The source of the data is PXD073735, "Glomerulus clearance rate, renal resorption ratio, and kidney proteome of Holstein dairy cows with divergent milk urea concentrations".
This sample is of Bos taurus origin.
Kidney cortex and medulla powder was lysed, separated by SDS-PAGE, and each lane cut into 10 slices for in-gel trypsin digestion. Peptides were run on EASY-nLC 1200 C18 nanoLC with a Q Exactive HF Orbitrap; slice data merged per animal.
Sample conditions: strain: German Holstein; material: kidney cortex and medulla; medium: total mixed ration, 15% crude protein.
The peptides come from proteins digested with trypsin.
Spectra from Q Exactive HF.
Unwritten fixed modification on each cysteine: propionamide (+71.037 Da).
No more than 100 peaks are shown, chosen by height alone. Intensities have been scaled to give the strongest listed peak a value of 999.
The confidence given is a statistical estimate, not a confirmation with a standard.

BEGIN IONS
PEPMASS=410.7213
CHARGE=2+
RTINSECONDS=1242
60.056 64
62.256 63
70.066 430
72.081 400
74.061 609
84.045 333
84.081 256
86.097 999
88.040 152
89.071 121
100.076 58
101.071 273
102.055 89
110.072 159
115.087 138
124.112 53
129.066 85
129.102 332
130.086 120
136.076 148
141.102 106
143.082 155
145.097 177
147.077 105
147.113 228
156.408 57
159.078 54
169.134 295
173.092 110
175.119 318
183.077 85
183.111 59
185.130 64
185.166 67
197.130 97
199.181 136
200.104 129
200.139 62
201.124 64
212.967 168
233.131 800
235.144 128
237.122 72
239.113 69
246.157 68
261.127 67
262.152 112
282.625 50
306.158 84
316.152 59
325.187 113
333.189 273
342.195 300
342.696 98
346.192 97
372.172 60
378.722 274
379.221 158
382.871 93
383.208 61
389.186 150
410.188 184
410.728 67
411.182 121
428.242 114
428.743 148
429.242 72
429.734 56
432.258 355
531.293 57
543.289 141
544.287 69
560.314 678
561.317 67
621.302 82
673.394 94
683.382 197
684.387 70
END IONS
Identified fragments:
ion	m/z
y1 +R	175.12
y2 +S	262.15
y3 +A	333.19
y4 +V	432.26
y5 +Q	560.31
y6 +I	673.39
b2 +M(ox)I	261.13
b3 +Q	389.19
y5-NH3	543.29
b2-CH4SO	197.13
b3-CH4SO	325.19
a2	233.13
prec-CH4SO++	378.72
imm(V)	72.08
imm(Q-NH3)	84.05
imm(L/I)	86.10
imm(Q)	101.07
prec-CH4SO++ iso1	379.22
y5 iso1	561.32
ID: M(ox)IQVASR
How sure: 90%
Next best: M(ox)LQVASR - 5%
Mass alone cannot separate the I and L versions.
Chemical formula: C33H61N11O11S
Monoisotopic mass: 819.4273 Da
Share of listed intensity explained: 43%
Bonds covered: 6 of 6
Order taken from the database: none